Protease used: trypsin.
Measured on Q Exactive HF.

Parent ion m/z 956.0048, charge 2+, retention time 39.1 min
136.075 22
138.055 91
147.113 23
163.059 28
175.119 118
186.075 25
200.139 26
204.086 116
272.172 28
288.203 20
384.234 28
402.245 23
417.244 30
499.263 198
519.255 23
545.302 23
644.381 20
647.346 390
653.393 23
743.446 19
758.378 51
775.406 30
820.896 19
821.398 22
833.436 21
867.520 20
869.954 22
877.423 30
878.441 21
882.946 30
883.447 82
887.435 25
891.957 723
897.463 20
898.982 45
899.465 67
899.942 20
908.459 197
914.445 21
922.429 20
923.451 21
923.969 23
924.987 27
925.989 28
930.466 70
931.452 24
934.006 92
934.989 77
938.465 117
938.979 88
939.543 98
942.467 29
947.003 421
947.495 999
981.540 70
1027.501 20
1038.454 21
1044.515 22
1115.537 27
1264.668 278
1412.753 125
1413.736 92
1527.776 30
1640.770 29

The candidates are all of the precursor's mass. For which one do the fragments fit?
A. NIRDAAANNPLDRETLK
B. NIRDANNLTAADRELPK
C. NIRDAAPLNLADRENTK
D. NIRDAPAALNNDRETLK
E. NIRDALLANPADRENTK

Answer: E
Matched b and y ions stand at 8 for A, 7 for B, 10 for C, 7 for D and 15 for E.

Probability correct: 0.99
Annotated peaks: 947.495 [p-17(2+)], 947.003 [p-18(2+)], 647.346 [y5], 1264.668 [b12], 499.263 [b4], 1412.753 [y13], 981.540 [b9], 930.466 [y8], 898.982 [y16(2+)], 882.946 [b16(2+)], 1527.776 [y14], 775.406 [b14(2+)], 384.234 [b3], 1115.537 [y10], 200.139 [a2], 147.113 [y1], 1044.515 [y9], 833.436 [y15-18(2+)], 867.520 [b8]